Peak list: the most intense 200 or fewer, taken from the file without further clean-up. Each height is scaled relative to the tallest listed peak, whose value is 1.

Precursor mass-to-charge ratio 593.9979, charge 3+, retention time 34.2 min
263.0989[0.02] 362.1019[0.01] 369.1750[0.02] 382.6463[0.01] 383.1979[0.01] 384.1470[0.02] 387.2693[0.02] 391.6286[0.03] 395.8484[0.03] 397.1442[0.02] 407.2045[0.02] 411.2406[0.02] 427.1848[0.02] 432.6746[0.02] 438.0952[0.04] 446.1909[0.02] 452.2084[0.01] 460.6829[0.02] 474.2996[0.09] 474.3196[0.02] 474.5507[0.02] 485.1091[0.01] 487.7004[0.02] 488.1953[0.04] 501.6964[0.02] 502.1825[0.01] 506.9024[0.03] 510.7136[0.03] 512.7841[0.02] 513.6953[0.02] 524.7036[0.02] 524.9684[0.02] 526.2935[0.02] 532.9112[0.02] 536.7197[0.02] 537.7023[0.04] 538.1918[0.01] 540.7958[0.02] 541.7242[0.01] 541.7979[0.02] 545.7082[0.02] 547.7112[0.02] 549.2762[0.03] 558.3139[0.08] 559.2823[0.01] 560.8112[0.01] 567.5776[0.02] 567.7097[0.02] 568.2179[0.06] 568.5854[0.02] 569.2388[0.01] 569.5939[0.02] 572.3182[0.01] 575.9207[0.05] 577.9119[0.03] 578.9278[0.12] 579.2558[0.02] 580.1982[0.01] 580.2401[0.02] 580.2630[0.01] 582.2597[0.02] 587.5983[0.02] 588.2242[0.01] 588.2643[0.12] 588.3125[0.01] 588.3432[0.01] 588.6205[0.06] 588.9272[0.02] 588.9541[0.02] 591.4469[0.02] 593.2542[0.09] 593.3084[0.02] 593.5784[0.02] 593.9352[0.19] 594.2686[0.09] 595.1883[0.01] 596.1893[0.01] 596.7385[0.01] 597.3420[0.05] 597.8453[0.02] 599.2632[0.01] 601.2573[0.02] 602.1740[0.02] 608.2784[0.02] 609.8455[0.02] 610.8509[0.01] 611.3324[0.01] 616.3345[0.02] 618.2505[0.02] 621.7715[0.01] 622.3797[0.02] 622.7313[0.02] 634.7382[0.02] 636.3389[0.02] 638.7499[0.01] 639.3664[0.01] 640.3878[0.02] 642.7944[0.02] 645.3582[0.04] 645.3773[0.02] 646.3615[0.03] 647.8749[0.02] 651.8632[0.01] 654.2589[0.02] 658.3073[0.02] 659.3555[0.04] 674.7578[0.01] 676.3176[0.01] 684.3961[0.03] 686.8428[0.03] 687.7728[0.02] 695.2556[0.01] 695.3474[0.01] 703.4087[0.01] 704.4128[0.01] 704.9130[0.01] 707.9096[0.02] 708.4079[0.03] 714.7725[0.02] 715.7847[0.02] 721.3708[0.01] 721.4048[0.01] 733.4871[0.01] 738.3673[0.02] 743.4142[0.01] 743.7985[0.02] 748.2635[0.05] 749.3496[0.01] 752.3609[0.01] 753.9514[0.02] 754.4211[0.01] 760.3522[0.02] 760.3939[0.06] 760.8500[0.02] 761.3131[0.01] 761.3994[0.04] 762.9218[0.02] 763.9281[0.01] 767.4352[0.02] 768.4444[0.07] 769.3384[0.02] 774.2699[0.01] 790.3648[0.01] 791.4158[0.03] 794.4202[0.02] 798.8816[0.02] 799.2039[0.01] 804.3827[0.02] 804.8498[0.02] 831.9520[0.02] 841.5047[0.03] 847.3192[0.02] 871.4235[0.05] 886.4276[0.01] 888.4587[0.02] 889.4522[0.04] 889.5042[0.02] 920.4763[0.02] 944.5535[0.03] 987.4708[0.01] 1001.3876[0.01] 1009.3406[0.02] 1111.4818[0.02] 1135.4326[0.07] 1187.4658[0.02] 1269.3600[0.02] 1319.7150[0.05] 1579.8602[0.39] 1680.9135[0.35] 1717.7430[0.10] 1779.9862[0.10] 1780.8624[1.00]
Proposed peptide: unknown
Observed mass: 1778.972 Da

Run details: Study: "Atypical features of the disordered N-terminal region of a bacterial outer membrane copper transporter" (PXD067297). The analysed material came from Caulobacter vibrioides NA1000. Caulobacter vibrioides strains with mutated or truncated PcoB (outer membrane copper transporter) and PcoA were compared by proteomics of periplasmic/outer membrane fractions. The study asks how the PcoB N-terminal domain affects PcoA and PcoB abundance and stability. Sample details: strain: NA1000; medium: PYE. Cleaved with trypsin. The instrument was timsTOF Pro.